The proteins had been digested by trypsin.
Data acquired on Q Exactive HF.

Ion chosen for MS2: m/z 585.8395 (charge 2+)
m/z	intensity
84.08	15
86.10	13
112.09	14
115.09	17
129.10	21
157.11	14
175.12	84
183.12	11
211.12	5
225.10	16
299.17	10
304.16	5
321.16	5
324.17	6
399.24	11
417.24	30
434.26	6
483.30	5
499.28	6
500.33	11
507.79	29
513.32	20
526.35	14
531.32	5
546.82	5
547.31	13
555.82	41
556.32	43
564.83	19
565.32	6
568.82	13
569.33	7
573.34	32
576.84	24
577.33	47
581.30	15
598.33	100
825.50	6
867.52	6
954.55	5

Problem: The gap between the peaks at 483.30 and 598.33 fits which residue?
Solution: The match is aspartate (D): gap 115.03, residue mass 115.03.

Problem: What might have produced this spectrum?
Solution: RAALADIRER [0.98]

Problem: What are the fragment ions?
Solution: b6 598.33; y1 175.12; p-NH3 2+ 577.33; y4-NH3 556.32; y4 573.34; y9 2+ 507.79; p-H2O 2+ 576.84; b6-NH3 581.30; immonium R-NH3 112.09; y1-H2O 157.11; immonium L/I 86.10; internal IRE 399.24; b8 2+ 434.26; b8 867.52; y9-NH3 2+ 499.28; b5 483.30; b2-NH3 211.12; y2 304.16

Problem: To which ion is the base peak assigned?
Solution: The peak at m/z 598.33 comes from b6, that is, the first 6 residues (RAALAD), charge 1+.

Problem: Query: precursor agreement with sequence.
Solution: Computed m/z 585.8387, giving +1.3 ppm error.

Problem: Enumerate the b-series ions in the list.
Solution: b5, b6 and b8.

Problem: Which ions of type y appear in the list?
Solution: y1, y2, y4 and y9.